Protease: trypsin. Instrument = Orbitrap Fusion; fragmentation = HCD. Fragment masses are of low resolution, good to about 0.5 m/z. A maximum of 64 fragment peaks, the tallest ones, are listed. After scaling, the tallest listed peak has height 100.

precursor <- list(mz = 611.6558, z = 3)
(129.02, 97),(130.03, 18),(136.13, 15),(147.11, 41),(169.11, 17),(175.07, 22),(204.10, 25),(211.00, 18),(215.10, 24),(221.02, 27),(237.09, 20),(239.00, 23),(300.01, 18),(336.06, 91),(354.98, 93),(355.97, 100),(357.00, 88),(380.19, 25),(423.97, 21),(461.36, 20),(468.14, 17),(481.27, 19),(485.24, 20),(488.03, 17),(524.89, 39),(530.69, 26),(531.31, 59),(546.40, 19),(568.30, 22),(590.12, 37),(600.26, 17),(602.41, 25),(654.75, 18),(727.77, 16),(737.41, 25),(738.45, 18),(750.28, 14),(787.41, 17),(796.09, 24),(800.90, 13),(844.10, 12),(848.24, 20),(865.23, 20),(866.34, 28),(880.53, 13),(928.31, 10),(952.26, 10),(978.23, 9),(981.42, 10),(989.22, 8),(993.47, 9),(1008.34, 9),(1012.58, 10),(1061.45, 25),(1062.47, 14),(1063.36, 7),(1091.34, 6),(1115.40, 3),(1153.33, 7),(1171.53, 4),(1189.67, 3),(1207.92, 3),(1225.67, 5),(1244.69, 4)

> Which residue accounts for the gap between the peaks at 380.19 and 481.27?
The peaks are 101.08 apart, matching threonine (T) with residue mass 101.05.

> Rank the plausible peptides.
{"LEHTYKPVQFEGSLGK": "confident"}

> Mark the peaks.
147.11 → y1
204.10 → y2
461.36 → y5
590.12 → y6
737.41 → y7
865.23 → y8
1061.45 → y10
531.31 → y10(2+)
1189.67 → y11
727.77 → y13(2+)
796.09 → y14(2+)
380.19 → b3
481.27 → b4
844.10 → b15(2+)
129.02 → y1-H2O
1171.53 → y11-H2O
1225.67 → b10-H2O
215.10 → a2
485.24 → b8(2+) or y13(3+)
136.13 → Y immonium
1062.47 → y10 iso1

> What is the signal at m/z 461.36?
The identity of the m/z 461.36 peak is y5: the last 5 residues (GSLGK), charge 1+.

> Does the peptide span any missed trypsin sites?
No.

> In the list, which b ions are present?
b3, b4 and b15.

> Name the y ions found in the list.
y1, y2, y5, y6, y7, y8, y10, y11, y13 and y14.